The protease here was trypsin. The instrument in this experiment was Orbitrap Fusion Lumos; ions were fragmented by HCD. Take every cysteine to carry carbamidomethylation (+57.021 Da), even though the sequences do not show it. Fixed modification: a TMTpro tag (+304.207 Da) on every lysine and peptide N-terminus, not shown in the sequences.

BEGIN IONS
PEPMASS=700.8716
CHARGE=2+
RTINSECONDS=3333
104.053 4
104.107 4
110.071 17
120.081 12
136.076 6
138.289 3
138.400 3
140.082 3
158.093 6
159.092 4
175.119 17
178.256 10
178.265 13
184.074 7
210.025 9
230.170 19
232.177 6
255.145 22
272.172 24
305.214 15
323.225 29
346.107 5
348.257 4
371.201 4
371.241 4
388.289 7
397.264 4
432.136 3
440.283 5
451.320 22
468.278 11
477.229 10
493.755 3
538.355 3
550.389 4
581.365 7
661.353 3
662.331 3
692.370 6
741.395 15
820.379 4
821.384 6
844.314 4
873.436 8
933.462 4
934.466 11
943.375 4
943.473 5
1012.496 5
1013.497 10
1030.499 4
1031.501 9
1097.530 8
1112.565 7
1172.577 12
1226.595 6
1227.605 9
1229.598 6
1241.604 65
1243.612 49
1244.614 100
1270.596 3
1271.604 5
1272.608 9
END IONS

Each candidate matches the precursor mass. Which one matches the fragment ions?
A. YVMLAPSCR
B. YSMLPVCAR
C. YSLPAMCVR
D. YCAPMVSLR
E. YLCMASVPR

Pick E, YLCMASVPR.

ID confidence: 0.99
Interpreted peaks: {"104.053": "M immonium", "136.076": "Y immonium", "158.093": "y1-NH3", "175.119": "y1", "255.145": "y2-NH3", "272.172": "y2", "305.214": "tag ion", "371.241": "y3", "440.283": "a1", "468.278": "b1", "581.365": "b2", "741.395": "b3", "820.379": "y7", "933.462": "y8", "943.473": "b5", "1012.496": "b6-H2O", "1030.499": "b6"}